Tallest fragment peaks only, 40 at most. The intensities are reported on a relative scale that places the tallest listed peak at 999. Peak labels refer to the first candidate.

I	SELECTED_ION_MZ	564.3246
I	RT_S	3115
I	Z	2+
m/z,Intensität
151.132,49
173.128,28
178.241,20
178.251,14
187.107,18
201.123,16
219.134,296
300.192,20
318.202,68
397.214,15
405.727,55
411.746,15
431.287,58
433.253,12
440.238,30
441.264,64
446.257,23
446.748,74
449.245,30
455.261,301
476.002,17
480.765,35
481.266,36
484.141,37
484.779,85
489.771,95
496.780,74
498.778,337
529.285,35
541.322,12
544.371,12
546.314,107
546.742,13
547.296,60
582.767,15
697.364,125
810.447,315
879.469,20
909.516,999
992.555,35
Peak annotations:
| m/z | ion |
|---|---|
| 187.107 | VS internal |
| 201.123 | y2-H2O |
| 219.134 | y2 |
| 300.192 | y3-H2O |
| 318.202 | y3 |
| 397.214 | b7-NH3(2+) |
| 405.727 | b7(2+) |
| 431.287 | y4 |
| 446.257 | b8-H2O(2+) |
| 446.748 | b8-NH3(2+) |
| 455.261 | b8(2+) |
| 489.771 | b9-H2O(2+) |
| 498.778 | b9(2+) |
| 544.371 | y5 |
| 697.364 | b6 |
| 810.447 | b7 |
| 909.516 | b8 |
Rank 1: SPRENILVSL (0.98)
Elemental formula: C49H86N14O16
Calculated mass: 1126.6346 Da
Precursor mass error: +0.0 ppm
Matched intensity: 77%
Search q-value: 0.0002
Source protein: Stearoyl-CoA desaturase (SCD, O00767)
Location: 281-290
Residues whose order the peaks leave open: S1-N5

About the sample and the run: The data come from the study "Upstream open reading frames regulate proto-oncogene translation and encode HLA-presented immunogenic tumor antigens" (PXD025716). Species of origin: Homo sapiens. The sample: material: CD34-enriched hematopoietic progenitor cells from mobilized blood; clinical group: benign (no hematological malignancy); extract: HLA class I peptides (W6/32 immunoaffinity); method: nano-LC-MS/MS, Orbitrap Fusion Lumos, CID, positive. No protease step here; the peptides were measured undigested. Which fragmentation method? CID.